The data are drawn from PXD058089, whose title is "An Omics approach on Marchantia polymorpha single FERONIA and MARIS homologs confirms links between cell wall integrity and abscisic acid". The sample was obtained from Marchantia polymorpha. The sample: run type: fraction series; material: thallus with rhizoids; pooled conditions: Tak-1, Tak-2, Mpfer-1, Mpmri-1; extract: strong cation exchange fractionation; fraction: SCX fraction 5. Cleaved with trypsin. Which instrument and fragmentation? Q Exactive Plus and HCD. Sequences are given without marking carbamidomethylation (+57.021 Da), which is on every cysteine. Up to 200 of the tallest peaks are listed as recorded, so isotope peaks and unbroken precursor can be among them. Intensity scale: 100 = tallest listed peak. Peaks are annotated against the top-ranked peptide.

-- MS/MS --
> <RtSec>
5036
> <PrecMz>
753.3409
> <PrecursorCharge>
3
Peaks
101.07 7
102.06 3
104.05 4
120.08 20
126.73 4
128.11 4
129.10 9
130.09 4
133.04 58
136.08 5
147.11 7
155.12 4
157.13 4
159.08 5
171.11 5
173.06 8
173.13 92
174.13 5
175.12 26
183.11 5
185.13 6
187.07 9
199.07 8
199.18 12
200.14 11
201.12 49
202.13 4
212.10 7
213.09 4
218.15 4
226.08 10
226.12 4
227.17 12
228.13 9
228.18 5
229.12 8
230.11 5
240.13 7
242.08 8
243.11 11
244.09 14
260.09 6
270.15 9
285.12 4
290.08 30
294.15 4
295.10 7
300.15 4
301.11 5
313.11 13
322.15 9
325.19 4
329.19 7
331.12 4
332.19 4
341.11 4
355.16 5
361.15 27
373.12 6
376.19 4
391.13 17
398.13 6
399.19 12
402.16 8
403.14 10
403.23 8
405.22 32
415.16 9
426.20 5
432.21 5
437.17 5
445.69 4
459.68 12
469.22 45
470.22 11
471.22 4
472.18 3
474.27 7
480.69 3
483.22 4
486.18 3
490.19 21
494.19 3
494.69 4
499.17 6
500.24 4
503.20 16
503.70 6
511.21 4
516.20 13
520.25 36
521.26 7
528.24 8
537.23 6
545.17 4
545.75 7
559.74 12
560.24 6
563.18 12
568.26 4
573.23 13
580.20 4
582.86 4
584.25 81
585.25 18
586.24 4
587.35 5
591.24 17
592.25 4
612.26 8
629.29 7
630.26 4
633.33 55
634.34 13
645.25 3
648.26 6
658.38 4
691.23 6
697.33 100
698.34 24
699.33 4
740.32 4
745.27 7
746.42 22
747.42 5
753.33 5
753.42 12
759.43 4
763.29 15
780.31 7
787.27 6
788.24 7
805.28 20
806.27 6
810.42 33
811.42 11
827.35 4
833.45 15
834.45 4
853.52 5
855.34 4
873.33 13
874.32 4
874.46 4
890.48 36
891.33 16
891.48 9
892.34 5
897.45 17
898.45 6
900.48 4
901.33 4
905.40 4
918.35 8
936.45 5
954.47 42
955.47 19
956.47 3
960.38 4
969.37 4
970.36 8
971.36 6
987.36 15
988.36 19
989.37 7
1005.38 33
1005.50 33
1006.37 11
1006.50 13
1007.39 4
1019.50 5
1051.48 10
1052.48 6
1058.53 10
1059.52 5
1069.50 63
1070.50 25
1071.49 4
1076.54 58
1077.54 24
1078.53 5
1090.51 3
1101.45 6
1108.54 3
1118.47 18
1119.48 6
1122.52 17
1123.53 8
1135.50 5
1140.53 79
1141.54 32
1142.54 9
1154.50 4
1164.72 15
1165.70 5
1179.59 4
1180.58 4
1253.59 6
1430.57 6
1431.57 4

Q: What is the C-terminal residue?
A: Residue: arginine (R).

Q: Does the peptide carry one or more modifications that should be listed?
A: Yes. To be listed: oxidation on M19.

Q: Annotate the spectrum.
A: y1 at 175.12 | y2 at 322.15 | y3 at 469.22 | y4 at 584.25 | y5 at 697.33 | y6 at 810.42 | y7 at 897.45 | y8 at 954.47 | y9 at 1069.50 | y10 at 1140.53 | b2 at 201.12 | b3 at 361.15 | b4 at 490.19 | b5 at 591.24 | b6 at 648.26 | b7 at 763.29 | b10 at 1118.47 | y3-CH4SO at 405.22 | y4-CH4SO at 520.25 | y5-CH4SO at 633.33 | y6-CH4SO at 746.42 | y7-CH4SO at 833.45 | y8-H2O at 936.45 | y9-CH4SO at 1005.50 | y9-H2O at 1051.48 | y10-CH4SO at 1076.54 | y10-H2O at 1122.52 | b2-H2O at 183.11 | b4-H2O at 472.18 | b5-H2O at 573.23 | b6-H2O at 630.26 | b7-H2O at 745.27 | b8-H2O at 873.33 | b8-NH3 at 874.32 | b9-NH3 at 988.36 | b10-NH3 at 1101.45 | b14-H2O at 1430.57 | a2 at 173.13 | int IA-CO at 157.13 | int TG at 159.08 | int GD at 173.06 | int IA at 185.13 | int AD at 187.07 | int LL-CO at 199.18 | int NI-CO at 200.14 | int LL at 227.17 | int NI at 228.13 | int LD at 229.12 | int DGS-H2O at 242.08 | int QN at 243.11 | int DQ at 244.09 | int DGS at 260.09 | int CE at 290.08 | int IAD at 300.15 | int GDQ at 301.11 | int ADGS at 331.12 | int CET-H2O at 373.12 | int LDF at 376.19 | int CET at 391.13 | int TGDQ at 402.16 | int ETGD at 403.14 | int GDQN at 415.16 | Imm-Q at 101.07 | Imm-E at 102.06 | Imm-M at 104.05 | Imm-F at 120.08 | Imm-C(cam) at 133.04 | a2 isotope at 174.13 | b2 isotope at 202.13 | y3 isotope at 470.22 | y3 2nd isotope at 471.22 | y4-CH4SO isotope at 521.26 | y4 isotope at 585.25 | b5 isotope at 592.25 | y5-CH4SO isotope at 634.34 | y5 isotope at 698.34 | y6-CH4SO isotope at 747.42 | y6 isotope at 811.42 | y7-CH4SO isotope at 834.45 | y7 isotope at 898.45 | y8 isotope at 955.47 | b9-NH3 isotope at 989.37 | y9-CH4SO isotope at 1006.50 | y9-H2O isotope at 1052.48 | y9 isotope at 1070.50 | y10-CH4SO isotope at 1077.54 | b10 isotope at 1119.48 | y10-H2O isotope at 1123.53 | y10 isotope at 1141.54 | y10 2nd isotope at 1142.54 | b14-H2O isotope at 1431.57

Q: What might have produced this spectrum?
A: SLCETGDQNIADGSLLDFM[Oxidation]R (prob. 99%)

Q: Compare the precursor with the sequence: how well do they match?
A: Theoretical m/z = 753.3403, thus error = +0.8 ppm.

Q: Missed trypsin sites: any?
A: None present.

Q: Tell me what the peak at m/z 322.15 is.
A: m/z 322.15 is assigned as y2, that is, the last 2 residues (MR), charge 1+.

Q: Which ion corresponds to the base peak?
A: That peak, m/z 697.33, is y5: the last 5 residues (LDFMR), charge 1+.